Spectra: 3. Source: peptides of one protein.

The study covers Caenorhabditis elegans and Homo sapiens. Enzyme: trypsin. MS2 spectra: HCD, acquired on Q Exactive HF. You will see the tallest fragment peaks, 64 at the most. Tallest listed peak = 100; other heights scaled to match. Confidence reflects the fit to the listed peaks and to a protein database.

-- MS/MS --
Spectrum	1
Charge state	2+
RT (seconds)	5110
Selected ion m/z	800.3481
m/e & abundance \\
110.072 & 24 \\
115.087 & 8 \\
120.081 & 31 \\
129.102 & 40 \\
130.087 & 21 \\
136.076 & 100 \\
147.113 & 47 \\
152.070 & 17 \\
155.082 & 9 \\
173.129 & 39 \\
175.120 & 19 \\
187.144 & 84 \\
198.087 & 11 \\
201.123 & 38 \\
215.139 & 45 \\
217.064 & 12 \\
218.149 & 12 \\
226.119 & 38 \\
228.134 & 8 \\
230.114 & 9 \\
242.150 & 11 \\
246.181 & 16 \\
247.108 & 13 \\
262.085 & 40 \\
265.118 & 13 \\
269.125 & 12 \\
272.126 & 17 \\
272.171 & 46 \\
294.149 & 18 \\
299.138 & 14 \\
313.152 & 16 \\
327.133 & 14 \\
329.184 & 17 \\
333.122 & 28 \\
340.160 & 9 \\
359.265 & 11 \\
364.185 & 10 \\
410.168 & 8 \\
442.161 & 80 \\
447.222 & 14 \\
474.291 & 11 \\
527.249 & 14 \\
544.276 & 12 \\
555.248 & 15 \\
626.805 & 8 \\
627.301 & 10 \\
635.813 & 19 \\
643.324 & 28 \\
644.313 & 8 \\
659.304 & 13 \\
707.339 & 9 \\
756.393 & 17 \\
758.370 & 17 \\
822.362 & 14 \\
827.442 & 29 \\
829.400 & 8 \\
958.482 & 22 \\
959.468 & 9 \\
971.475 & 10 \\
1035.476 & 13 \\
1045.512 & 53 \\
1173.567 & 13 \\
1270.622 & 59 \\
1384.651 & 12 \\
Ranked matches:
1) M[Oxidation]NAYQM[Oxidation]AVDYYAK [99%]
Identified fragments:
m/z 147.113: y1
m/z 218.149: y2
m/z 544.276: y4
m/z 659.304: y5
m/z 758.370: y6
m/z 829.400: y7
m/z 262.085: b2
m/z 333.122: b3
m/z 129.102: y1-H2O
m/z 130.087: y1-NH3
m/z 201.123: y2-NH3
m/z 364.185: y3-NH3
m/z 527.249: y4-NH3
m/z 198.087: b2-CH4SO
m/z 269.125: b3-CH4SO
m/z 442.161: int(DYY)
m/z 136.076: imm Y

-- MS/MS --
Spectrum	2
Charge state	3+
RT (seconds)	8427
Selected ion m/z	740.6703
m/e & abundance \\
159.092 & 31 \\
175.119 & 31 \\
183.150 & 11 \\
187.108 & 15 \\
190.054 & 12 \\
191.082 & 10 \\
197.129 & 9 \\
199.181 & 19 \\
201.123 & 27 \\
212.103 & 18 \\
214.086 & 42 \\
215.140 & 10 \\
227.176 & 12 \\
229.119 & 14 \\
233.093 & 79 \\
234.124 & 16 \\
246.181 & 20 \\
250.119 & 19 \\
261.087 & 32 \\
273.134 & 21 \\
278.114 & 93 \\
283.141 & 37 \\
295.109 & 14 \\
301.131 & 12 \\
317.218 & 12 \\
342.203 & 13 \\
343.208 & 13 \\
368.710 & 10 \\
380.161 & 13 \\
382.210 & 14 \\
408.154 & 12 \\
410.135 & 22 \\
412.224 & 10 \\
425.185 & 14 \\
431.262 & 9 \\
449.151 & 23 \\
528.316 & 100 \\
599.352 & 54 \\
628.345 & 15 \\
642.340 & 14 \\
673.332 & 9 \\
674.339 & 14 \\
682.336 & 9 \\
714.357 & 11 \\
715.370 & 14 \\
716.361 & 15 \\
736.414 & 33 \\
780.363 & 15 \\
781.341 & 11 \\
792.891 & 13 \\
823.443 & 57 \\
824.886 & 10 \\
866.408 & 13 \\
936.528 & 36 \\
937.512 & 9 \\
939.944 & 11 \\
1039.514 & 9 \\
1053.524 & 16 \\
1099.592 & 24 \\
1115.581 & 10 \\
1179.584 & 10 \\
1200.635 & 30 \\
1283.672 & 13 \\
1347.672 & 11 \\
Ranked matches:
1) YNFM[Oxidation]DWM[Oxidation]TYLSHAPNAVK [99%]
Identified fragments:
m/z 246.181: y2
m/z 317.218: y3
m/z 431.262: y4
m/z 528.316: y5
m/z 599.352: y6
m/z 736.414: y7
m/z 368.710: y7 2+
m/z 823.443: y8
m/z 412.224: y8 2+
m/z 936.528: y9
m/z 1099.592: y10
m/z 1200.635: y11
m/z 1347.672: y12
m/z 674.339: y12 2+
m/z 824.886: y14 2+
m/z 278.114: b2
m/z 425.185: b3
m/z 1283.672: y12-CH4SO
m/z 642.340: y12-CH4SO 2+
m/z 792.891: y14-CH4SO 2+
m/z 261.087: b2-NH3
m/z 408.154: b3-NH3
m/z 250.119: a2
m/z 201.123: int(LS)
m/z 212.103: int(PN)
m/z 283.141: int(APN)
m/z 295.109: int(FM[Oxidation])
m/z 382.210: int(PNAV)
m/z 449.151: int(M[Oxidation]DW)
m/z 159.092: imm W

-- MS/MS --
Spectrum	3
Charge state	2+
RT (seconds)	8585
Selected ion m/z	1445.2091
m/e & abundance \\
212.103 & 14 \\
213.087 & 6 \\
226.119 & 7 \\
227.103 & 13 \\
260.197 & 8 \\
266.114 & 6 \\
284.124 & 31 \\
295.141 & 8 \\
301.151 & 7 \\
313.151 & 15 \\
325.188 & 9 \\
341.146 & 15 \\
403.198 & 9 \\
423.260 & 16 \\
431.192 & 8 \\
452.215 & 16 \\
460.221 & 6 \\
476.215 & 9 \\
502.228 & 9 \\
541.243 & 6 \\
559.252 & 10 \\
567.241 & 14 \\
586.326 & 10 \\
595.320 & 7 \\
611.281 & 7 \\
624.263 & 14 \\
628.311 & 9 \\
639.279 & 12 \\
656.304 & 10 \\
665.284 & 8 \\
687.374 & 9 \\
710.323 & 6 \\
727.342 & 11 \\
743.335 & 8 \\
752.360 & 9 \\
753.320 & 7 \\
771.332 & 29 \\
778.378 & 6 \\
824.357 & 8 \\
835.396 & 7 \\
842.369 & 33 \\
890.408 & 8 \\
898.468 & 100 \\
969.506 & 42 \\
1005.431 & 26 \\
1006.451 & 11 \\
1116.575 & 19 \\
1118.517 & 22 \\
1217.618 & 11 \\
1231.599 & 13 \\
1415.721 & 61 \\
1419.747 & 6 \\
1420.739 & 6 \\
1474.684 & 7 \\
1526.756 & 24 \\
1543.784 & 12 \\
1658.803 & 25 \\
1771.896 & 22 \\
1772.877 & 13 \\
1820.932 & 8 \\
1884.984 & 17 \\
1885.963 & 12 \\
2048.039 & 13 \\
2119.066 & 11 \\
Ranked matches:
1) DPAGPEGFAYLIDQPTTFAPNTYYLK [99%]
Identified fragments:
m/z 260.197: y2
m/z 423.260: y3
m/z 586.326: y4
m/z 687.374: y5
m/z 898.468: y7
m/z 969.506: y8
m/z 1116.575: y9
m/z 1217.618: y10
m/z 1415.721: y12
m/z 1543.784: y13
m/z 1658.803: y14
m/z 1771.896: y15
m/z 1884.984: y16
m/z 2048.039: y17
m/z 2119.066: y18
m/z 213.087: b2
m/z 284.124: b3
m/z 341.146: b4
m/z 567.241: b6
m/z 624.263: b7
m/z 771.332: b8
m/z 842.369: b9
m/z 1005.431: b10
m/z 1118.517: b11
m/z 1231.599: b12
m/z 1474.684: b14
m/z 1526.756: y13-NH3
m/z 266.114: b3-H2O
m/z 753.320: b8-H2O
m/z 824.357: b9-H2O
m/z 313.151: a4
m/z 743.335: a8
m/z 212.103: int(PN)
m/z 226.119: int(QP)
m/z 227.103: int(PE)
m/z 431.192: int(PEGF)
m/z 452.215: int(PAGPE)
m/z 476.215: int(PNTY)
m/z 502.228: int(PEGFA)
m/z 639.279: int(PNTYY)
m/z 752.360: int(PNTYYL)

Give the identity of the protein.
Peptidase_M13_N domain-containing protein (nep-17, O45569, Caenorhabditis elegans).